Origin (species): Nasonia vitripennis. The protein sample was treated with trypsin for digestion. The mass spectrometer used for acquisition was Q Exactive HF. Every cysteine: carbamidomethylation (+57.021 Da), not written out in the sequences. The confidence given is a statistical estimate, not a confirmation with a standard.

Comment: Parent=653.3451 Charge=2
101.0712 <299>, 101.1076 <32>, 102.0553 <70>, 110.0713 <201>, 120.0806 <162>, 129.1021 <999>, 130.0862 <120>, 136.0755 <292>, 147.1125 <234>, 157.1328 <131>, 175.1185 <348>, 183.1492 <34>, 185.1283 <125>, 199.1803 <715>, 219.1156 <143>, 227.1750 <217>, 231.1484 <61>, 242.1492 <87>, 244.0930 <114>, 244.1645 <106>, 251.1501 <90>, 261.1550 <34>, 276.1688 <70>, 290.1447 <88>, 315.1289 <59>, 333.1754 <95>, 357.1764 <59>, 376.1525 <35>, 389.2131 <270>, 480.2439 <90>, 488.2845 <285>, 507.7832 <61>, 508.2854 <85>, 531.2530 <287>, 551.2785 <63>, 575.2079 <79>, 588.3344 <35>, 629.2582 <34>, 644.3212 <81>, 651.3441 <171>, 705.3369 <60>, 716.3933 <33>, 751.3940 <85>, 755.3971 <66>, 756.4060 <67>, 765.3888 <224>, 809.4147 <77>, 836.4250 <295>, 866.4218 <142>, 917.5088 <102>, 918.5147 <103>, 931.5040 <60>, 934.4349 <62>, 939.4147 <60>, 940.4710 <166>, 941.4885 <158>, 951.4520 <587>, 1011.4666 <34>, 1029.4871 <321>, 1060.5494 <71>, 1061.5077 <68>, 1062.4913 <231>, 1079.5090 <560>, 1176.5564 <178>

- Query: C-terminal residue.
  Arginine [R].

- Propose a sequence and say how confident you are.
  LLQDANYVVDR (firm)

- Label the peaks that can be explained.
  199.1803 = a2 | 951.4520 = y8 | 1079.5090 = y9 | 175.1185 = y1 | 101.0712 = imm Q | 836.4250 = y7 | 136.0755 = imm Y | 531.2530 = y9-H2O^2+ | 488.2845 = y4 | 389.2131 = y3 | 1062.4913 = y9-NH3 | 765.3888 = y6 | 227.1750 = b2 | 651.3441 = y5 | 244.0930 = internal-QD | 290.1447 = y2 | 242.1492 = internal-LQ | 1061.5077 = y9-H2O | 357.1764 = internal-LQD | 315.1289 = internal-QDA